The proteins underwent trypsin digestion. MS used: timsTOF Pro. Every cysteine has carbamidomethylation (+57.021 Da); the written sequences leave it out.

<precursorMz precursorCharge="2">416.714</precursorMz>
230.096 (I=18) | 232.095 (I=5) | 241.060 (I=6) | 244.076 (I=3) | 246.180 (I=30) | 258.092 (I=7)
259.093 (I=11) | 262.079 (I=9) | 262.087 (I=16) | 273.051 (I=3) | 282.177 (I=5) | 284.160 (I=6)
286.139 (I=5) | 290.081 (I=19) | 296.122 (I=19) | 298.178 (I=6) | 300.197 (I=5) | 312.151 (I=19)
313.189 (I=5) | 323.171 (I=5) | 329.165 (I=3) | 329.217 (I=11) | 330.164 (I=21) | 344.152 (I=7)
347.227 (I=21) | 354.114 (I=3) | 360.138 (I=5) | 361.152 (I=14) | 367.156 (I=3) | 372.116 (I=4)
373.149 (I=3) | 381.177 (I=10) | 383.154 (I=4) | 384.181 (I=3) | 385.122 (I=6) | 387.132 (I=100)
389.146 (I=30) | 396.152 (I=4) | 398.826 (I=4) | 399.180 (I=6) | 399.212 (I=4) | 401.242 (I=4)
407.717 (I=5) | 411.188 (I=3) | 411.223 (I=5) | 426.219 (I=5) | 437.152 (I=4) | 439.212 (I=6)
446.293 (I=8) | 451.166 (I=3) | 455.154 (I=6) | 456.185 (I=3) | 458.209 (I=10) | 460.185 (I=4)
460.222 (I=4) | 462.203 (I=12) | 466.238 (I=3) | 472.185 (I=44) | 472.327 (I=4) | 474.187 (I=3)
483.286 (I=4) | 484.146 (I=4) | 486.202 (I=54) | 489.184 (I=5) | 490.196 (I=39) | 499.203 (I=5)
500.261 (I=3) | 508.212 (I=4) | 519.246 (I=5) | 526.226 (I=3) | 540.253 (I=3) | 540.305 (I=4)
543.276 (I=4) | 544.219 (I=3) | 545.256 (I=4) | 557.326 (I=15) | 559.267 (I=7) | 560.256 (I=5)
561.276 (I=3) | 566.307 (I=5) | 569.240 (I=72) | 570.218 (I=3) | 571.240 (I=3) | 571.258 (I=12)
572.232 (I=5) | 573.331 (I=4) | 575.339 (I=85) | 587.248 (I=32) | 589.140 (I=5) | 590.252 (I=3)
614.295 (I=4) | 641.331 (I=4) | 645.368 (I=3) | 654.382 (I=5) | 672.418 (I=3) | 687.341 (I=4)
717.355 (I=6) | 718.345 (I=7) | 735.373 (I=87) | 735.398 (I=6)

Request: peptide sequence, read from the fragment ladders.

Precursor m/z 416.714, charge 2+, neutral mass 831.413 Da.

y-ion ladder, read starting at the C-terminus, from H2O plus a proton (19.018):
y2 246.180: +227.162 = perhaps K + V (order unknown)
y3 347.227: +101.047 = T
y4 446.293: +99.066 = V
y5 575.339: +129.046 = E
y6 735.373: +160.034 = C(+57.02)
From the final y ion to the full peptide (MH+): 97.05 = P

b ions, from the N-terminus, starting at a proton (1.007):
b2 258.092: +257.085 = perhaps C(+57.02) + P, or E + Q (order unknown)
b3 387.132: +129.040 = E
b4 486.202: +99.070 = V
b5 587.248: +101.046 = T
MH+ less water exceeds the last b ion by 227.16, corresponding to perhaps K + V (order unknown)

These singly charged ions give only part of the sequence: PCEVT(227.162 Da).

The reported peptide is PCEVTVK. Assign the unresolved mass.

VK accounts for the 227.162 gap (calc. 227.163).
The peptide's calculated mass is 831.416 Da.

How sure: almost certain
Interpreted peaks:
- y2, 246.180
- y3, 347.227
- y4, 446.293
- y5, 575.339
- y6, 735.373
- b2, 258.092
- b3, 387.132
- b4, 486.202
- b5, 587.248
- y3-H2O, 329.217
- y5-H2O, 557.326
- y6-H2O, 717.355
- y6-NH3, 718.345
- b5-H2O, 569.240
- a2, 230.096
- a4, 458.209
- precursor-H2O²⁺, 407.717
- internal CE-CO, 262.087
- internal CE, 290.081
- internal EVT, 330.164
- internal CEV, 389.146
- internal CEVT, 490.196